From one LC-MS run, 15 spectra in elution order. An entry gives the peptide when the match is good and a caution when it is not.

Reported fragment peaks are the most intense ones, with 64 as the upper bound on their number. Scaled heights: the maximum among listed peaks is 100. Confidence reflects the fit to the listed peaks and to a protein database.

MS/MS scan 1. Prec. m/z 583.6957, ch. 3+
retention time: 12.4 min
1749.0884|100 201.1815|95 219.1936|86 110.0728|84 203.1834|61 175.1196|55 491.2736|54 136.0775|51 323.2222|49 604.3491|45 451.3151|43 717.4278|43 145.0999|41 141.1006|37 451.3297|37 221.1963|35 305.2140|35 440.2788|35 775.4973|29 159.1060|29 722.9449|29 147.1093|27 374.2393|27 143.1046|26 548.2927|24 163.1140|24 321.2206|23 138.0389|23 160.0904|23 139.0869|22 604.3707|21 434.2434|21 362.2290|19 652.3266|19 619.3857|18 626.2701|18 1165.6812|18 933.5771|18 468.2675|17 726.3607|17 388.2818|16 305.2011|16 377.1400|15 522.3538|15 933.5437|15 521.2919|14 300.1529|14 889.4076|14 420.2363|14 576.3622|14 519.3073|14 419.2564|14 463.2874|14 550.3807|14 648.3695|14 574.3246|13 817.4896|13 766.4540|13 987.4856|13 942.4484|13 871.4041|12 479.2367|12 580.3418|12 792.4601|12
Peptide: [+304.2054]-GELLVGTPAK[+304.2054]R (90%)
Interpreted peaks:
- 175.1196: y1
- 775.4973: y4
- 933.5771: y6
- 362.2290: b1
- 491.2736: b2
- 604.3707: b3
- 463.2874: a2
- 576.3622: a3
- 1749.0884: precursor
- 305.2140: tag ion

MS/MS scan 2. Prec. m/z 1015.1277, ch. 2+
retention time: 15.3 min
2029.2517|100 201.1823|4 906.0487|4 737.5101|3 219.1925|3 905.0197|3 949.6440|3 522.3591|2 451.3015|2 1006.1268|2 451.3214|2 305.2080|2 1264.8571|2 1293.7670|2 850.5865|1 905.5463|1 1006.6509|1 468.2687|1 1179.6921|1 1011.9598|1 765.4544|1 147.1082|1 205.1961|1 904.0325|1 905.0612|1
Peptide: [+304.2054]-K[+304.2054]IVTTLNEAK[+304.2054] (90%)
Interpreted peaks:
- 451.3214: y1
- 522.3591: y2
- 765.4544: y4
- 1179.6921: y8
- 737.5101: b1
- 850.5865: b2
- 1264.8571: b6
- 1006.1268: precursor-H2O++
- 1006.6509: precursor-NH3++

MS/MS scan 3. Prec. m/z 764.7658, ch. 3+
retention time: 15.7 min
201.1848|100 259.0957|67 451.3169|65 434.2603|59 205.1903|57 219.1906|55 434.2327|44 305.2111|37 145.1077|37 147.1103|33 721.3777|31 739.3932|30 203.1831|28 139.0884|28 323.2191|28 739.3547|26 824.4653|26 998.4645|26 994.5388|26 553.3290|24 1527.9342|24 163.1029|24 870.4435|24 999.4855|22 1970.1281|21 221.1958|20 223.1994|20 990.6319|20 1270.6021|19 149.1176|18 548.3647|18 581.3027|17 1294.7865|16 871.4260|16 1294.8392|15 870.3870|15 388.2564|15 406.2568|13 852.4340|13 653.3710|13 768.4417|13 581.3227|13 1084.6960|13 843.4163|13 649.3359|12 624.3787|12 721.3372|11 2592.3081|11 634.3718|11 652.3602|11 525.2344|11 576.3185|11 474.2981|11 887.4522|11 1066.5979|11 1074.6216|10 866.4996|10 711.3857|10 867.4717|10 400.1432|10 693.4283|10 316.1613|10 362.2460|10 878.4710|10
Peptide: [+304.2054]-EFASMQPLSNK[+304.2054]K[+304.2054] (99%)
Interpreted peaks:
- 451.3169: y1
- 1084.6960: y4
- 1294.8392: y6
- 434.2603: b1
- 581.3227: b2
- 652.3602: b3
- 739.3932: b4
- 870.4435: b5
- 721.3777: b4-H2O
- 852.4340: b5-H2O
- 406.2568: a1
- 553.3290: a2
- 305.2111: tag ion

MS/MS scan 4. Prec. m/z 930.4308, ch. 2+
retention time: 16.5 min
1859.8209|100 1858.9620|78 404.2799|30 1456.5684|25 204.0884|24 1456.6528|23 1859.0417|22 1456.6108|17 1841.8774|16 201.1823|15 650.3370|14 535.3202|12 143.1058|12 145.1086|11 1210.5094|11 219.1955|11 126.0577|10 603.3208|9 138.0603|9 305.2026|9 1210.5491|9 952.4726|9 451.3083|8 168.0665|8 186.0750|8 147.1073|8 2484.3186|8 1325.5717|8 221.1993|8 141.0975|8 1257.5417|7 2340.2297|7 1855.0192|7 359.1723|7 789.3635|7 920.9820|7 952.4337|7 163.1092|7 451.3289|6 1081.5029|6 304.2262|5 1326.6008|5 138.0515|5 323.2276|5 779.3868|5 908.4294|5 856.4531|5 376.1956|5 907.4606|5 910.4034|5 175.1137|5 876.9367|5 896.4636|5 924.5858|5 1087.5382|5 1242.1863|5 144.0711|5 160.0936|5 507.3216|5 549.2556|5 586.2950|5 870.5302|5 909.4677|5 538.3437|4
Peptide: [+304.2054]-VMDEEYGEGGLGGSR (99%)
Interpreted peaks:
- 376.1956: y4
- 603.3208: y7
- 952.4337: y10
- 1081.5029: y11
- 1210.5491: y12
- 1325.5717: y13
- 1456.6108: y14
- 404.2799: b1
- 535.3202: b2
- 650.3370: b3
- 779.3868: b4
- 908.4294: b5
- 1257.5417: b8
- 359.1723: y4-NH3
- 586.2950: y7-NH3
- 507.3216: a2

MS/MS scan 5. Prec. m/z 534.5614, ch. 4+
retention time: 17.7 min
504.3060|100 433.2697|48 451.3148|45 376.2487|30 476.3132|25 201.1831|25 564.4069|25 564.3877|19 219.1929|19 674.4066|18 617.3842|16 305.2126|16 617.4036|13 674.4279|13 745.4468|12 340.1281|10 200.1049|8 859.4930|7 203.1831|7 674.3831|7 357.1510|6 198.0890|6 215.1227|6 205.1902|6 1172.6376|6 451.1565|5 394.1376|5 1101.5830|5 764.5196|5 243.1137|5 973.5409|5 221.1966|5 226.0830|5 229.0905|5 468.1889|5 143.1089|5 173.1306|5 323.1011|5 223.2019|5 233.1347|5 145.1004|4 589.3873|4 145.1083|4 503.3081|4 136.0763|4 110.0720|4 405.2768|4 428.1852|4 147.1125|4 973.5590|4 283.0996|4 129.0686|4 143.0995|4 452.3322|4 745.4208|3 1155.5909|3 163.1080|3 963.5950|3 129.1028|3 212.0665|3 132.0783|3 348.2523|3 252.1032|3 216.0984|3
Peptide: [+304.2054]-AGAIGANNQAAQSILK[+304.2054] (99%)
Interpreted peaks:
- 451.3148: y1
- 564.4069: y2
- 764.5196: y4
- 963.5950: y6
- 376.2487: b1
- 433.2697: b2
- 504.3060: b3
- 617.3842: b4
- 674.4066: b5
- 745.4468: b6
- 859.4930: b7
- 973.5409: b8
- 1101.5830: b9
- 1172.6376: b10
- 1155.5909: b10-NH3
- 348.2523: a1
- 405.2768: a2
- 476.3132: a3
- 216.0984: QS internal
- 229.0905: NN internal
- 357.1510: NNQ internal
- 428.1852: ANNQ internal
- 305.2126: tag ion

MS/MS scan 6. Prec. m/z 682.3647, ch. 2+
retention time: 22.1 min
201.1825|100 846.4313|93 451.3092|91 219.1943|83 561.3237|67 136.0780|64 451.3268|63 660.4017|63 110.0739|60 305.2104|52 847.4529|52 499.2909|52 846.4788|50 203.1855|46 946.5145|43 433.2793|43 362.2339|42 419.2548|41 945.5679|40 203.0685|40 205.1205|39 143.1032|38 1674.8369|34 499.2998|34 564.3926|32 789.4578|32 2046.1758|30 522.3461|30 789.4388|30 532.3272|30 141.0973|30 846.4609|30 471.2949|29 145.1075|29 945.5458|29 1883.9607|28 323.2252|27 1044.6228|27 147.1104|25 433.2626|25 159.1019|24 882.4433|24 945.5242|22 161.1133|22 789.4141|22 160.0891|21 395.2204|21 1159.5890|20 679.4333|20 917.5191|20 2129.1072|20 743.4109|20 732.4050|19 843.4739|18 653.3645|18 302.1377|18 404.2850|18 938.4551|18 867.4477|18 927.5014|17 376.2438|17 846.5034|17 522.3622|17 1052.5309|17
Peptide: [+304.2054]-QQVEGVVDSV (90%)
Interpreted peaks:
- 205.1205: y2
- 433.2793: b1
- 561.3237: b2
- 660.4017: b3
- 789.4388: b4
- 846.4609: b5
- 945.5242: b6
- 302.1377: y3-H2O
- 305.2104: tag ion

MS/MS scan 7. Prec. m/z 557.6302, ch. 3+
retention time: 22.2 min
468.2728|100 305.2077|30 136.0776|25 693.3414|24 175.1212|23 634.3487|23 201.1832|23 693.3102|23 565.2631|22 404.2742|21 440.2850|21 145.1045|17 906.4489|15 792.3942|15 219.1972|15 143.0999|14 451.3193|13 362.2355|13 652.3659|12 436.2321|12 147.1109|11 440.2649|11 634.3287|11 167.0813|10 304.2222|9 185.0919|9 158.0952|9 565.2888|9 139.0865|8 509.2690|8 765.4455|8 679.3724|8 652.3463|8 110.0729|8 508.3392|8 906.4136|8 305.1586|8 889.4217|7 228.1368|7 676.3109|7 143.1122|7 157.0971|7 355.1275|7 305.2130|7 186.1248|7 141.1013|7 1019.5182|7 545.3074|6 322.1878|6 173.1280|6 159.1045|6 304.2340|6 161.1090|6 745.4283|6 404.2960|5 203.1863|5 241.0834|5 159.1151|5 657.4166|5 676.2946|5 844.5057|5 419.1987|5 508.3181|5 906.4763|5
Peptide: [+304.2054]-YPSLNVQENFR (90%)
Interpreted peaks:
- 175.1212: y1
- 322.1878: y2
- 436.2321: y3
- 565.2631: y4
- 693.3414: y5
- 792.3942: y6
- 906.4489: y7
- 1019.5182: y8
- 468.2728: b1
- 652.3659: b3
- 765.4455: b4
- 158.0952: y1-NH3
- 305.1586: y2-NH3
- 419.1987: y3-NH3
- 676.3109: y5-NH3
- 889.4217: y7-NH3
- 634.3487: b3-H2O
- 440.2850: a1
- 157.0971: PS-CO internal
- 167.0813: PS-H2O internal
- 185.0919: PS internal
- 228.1368: LN internal
- 136.0776: immonium Y
- 305.2130: tag ion

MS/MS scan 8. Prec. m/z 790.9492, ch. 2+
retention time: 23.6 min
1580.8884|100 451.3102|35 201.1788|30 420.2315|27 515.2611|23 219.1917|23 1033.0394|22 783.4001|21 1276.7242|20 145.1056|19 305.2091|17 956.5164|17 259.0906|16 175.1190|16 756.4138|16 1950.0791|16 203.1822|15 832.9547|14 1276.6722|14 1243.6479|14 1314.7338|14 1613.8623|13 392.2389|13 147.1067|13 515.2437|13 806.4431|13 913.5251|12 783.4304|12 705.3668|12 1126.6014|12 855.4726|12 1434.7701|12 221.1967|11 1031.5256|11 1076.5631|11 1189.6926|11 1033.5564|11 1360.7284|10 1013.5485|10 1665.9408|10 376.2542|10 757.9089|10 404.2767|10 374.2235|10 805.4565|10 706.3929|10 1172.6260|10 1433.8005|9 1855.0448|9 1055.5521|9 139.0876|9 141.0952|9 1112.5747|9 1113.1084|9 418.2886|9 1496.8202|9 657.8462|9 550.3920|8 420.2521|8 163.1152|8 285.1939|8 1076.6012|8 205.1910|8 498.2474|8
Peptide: [+304.2054]-SIYDFTVK[+304.2054] (90%)
Interpreted peaks:
- 451.3102: y1
- 550.3920: y2
- 913.5251: y5
- 1076.6012: y6
- 1189.6926: y7
- 392.2389: b1
- 783.4304: b4
- 1031.5256: b6
- 1112.5747: b7-H2O

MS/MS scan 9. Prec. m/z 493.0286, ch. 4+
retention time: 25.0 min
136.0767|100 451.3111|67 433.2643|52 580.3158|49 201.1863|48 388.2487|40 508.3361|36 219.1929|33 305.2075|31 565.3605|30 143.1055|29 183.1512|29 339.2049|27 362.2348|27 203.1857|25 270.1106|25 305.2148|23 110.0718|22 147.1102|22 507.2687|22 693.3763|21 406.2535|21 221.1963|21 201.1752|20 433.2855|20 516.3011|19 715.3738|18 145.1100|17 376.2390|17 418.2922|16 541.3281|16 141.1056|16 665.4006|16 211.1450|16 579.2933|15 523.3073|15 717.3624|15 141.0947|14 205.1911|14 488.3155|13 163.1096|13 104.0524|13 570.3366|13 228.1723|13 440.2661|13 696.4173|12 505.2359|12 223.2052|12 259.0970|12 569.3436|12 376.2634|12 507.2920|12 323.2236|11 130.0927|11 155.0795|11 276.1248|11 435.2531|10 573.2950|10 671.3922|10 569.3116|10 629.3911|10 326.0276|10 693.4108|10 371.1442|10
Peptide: [+304.2054]-AGM[+15.9949]IPLQMELGGK[+304.2054] (85%); [+304.2054]-AGMIPLQM[+15.9949]ELGGK[+304.2054] (5%)
Interpreted peaks (top candidate):
- 451.3111: y1
- 508.3361: y2
- 565.3605: y3
- 433.2643: b2
- 580.3158: b3
- 693.3763: b4
- 516.3011: b3-CH4SO
- 629.3911: b4-CH4SO
- 104.0524: immonium M

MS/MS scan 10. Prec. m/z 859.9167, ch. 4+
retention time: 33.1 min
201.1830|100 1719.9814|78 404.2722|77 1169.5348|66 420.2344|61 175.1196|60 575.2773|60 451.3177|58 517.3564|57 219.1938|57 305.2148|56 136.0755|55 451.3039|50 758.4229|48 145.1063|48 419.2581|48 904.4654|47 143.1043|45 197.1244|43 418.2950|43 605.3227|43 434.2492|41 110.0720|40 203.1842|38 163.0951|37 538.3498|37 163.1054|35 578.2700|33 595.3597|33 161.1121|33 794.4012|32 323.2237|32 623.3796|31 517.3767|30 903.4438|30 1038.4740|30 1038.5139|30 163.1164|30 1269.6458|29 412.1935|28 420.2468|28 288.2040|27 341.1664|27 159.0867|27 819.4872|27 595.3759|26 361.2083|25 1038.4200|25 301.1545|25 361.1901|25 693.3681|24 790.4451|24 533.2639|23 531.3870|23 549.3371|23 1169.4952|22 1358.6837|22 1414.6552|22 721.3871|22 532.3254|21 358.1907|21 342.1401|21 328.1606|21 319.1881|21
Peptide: [+304.2054]-NADGNFDMPVVTSPSQLQGTAVSQIPSSER (60%); another sequence or form (40%)
Interpreted peaks:
- 175.1196: y1
- 575.2773: y5
- 903.4438: y8
- 419.2581: b1
- 605.3227: b3
- 1038.4740: b7
- 1169.5348: b8
- 305.2148: tag ion

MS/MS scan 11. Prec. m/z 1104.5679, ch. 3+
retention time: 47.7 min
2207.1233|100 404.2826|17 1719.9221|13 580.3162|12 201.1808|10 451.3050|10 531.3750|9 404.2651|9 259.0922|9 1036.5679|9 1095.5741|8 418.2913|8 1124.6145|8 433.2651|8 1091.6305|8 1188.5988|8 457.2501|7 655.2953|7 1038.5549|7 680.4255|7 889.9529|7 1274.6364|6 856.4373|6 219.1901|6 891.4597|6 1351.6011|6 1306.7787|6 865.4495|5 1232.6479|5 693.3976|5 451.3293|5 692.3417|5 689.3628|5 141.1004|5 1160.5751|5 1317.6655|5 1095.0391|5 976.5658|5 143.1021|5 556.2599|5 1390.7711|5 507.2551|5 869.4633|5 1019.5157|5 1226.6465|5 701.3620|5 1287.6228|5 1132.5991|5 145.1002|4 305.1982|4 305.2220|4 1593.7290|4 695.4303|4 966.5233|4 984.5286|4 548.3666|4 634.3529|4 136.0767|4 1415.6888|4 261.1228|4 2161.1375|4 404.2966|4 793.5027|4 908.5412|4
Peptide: [+304.2054]-VPLPQHLWDVDDVQQLSEDIGTAK[+304.2054] (90%)
Interpreted peaks:
- 680.4255: y4
- 793.5027: y5
- 908.5412: y6
- 1124.6145: y8
- 404.2826: b1
- 1390.7711: b9
- 1719.9221: b12

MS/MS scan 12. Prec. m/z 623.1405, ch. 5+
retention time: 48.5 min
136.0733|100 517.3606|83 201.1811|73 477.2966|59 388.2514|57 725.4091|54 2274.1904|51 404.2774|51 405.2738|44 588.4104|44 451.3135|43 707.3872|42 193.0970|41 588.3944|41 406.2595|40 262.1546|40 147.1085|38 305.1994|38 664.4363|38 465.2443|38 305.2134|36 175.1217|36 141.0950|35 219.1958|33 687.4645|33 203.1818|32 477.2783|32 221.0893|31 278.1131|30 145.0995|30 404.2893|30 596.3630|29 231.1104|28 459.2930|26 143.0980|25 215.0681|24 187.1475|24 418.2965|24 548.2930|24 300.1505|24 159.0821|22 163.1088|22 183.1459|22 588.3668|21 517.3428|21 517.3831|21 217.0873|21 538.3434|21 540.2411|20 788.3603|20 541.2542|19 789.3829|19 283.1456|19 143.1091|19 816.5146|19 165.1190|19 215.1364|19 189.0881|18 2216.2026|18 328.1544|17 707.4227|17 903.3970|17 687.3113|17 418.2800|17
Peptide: [+304.2054]-TAFTIGYGLPLRDFLFESDGK[+304.2054]R (90%)
Interpreted peaks:
- 175.1217: y1
- 664.4363: y3
- 2274.1904: y17
- 406.2595: b1
- 477.2966: b2
- 725.4091: b4
- 459.2930: b2-H2O
- 596.3630: a3
- 278.1131: GYG internal
- 136.0733: immonium Y
- 305.2134: tag ion

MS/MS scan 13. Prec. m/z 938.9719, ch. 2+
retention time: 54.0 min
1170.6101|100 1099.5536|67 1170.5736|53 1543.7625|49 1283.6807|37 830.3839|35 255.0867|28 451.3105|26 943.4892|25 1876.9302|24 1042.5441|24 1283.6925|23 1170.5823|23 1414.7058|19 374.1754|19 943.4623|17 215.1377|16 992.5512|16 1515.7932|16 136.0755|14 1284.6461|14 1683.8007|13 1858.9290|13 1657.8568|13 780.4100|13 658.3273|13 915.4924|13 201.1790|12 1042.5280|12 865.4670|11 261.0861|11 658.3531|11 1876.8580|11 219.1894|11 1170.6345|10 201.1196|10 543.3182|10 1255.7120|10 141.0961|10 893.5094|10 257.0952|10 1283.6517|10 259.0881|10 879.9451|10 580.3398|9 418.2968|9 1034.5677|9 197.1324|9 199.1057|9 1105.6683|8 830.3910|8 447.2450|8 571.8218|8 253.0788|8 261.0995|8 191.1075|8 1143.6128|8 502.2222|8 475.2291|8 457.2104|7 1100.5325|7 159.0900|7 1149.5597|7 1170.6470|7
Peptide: [+304.2054]-THDGDIVGAIMELTT (99%)
Interpreted peaks:
- 543.3182: b2
- 658.3531: b3
- 830.3910: b5
- 943.4892: b6
- 1042.5441: b7
- 1099.5536: b8
- 1170.6101: b9
- 1283.6925: b10
- 1414.7058: b11
- 1543.7625: b12
- 374.1754: IME internal

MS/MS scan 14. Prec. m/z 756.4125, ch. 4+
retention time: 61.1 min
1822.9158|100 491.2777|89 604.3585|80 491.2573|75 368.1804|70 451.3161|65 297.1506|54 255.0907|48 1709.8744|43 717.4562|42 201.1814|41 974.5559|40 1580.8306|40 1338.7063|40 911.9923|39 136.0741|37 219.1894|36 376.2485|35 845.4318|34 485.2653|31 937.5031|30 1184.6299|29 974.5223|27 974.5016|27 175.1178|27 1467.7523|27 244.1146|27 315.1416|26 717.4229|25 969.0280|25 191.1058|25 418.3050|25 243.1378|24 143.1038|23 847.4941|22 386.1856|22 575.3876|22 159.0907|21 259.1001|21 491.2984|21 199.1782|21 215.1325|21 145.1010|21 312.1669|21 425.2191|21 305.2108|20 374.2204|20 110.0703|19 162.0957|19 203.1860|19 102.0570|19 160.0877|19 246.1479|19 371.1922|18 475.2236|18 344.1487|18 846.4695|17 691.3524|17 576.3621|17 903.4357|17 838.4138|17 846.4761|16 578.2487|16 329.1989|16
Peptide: [+304.2054]-ADILEQLILELEHSIRPAGQYPGR (99%)
Interpreted peaks:
- 175.1178: y1
- 329.1989: y3
- 845.4318: y8
- 1338.7063: y12
- 1467.7523: y13
- 1580.8306: y14
- 1709.8744: y15
- 911.9923: y16++
- 376.2485: b1
- 491.2777: b2
- 604.3585: b3
- 717.4562: b4
- 846.4761: b5
- 974.5559: b6
- 312.1669: y3-NH3
- 475.2236: y4-NH3
- 1184.6299: y11-NH3
- 576.3621: a3
- 371.1922: LEQ internal
- 485.2653: LELE internal
- 110.0703: immonium H
- 136.0741: immonium Y
- 305.2108: tag ion

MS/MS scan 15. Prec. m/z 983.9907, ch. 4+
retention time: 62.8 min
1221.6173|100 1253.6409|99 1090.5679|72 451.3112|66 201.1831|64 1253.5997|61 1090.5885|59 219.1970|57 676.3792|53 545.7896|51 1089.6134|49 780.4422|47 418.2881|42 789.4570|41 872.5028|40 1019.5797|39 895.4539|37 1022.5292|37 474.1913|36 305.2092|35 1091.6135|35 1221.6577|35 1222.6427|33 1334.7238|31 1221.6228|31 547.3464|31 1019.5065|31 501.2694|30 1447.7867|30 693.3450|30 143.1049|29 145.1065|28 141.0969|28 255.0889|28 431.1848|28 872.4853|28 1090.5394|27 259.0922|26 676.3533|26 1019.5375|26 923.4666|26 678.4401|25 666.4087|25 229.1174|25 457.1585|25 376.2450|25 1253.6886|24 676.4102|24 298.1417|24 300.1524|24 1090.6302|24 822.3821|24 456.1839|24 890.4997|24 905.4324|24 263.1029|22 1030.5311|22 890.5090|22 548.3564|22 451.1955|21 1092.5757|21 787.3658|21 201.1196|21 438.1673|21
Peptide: [+304.2054]-LEELTEAMLLADIEQDTVDFVPNFDNSQK[+304.2054] (90%)
Interpreted peaks:
- 451.3112: y1
- 666.4087: y3
- 780.4422: y4
- 1253.6409: y8
- 418.2881: b1
- 547.3464: b2
- 676.3792: b3
- 789.4570: b4
- 890.5090: b5
- 1019.5375: b6
- 1090.5885: b7
- 1221.6228: b8
- 1334.7238: b9
- 1447.7867: b10
- 872.5028: b5-H2O
- 300.1524: LAD internal
- 305.2092: tag ion

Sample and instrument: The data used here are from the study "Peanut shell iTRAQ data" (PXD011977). The sample under study is from Arachis hypogaea. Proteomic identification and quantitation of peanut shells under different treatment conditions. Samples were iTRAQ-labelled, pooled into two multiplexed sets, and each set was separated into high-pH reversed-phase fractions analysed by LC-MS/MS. Sample details: run type: fraction series; material: shell; extract: high-pH reversed-phase peptide fraction; itraq channels: mixed treatment conditions. Proteins were proteolysed with trypsin. Instrument used: TripleTOF 5600.